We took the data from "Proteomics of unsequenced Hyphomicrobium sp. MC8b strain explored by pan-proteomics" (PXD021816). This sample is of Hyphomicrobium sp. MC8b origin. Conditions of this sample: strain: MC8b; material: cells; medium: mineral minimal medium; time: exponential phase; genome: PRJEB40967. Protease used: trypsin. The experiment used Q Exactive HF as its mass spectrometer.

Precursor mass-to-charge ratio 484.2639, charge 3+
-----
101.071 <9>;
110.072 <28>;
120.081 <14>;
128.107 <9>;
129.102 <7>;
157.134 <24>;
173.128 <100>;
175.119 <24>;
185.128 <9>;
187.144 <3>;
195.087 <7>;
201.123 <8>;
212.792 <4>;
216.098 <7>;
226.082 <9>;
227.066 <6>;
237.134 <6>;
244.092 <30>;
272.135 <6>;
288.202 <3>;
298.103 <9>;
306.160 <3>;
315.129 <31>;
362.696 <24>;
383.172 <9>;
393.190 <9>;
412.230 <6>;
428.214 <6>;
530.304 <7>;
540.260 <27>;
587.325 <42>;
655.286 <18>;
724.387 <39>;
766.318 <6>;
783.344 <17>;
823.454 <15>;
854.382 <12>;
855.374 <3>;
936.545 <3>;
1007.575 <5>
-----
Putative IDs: {"SLNEALVHGGIANR": 0.65, "SLNEALVHGGLANR": 0.30}
Measured neutral mass: 1449.770 Da
Peaks accounted for, taking the likeliest candidate: a2 = 173.13, y6 = 587.33, y7 = 724.39, int NEA = 315.13, int NE = 244.09, H immonium = 110.07, y7++ = 362.70, y1 = 175.12, int AL-CO = 157.13, y8 = 823.45, int AL = 185.13, int NE-H2O = 226.08, b2 = 201.12, int HG = 195.09, y5 = 530.30, int NE-CO = 216.10, y8++ = 412.23, int LNEA = 428.21, y2-NH3 = 272.14, int VH = 237.13, y10 = 1007.58, y9 = 936.55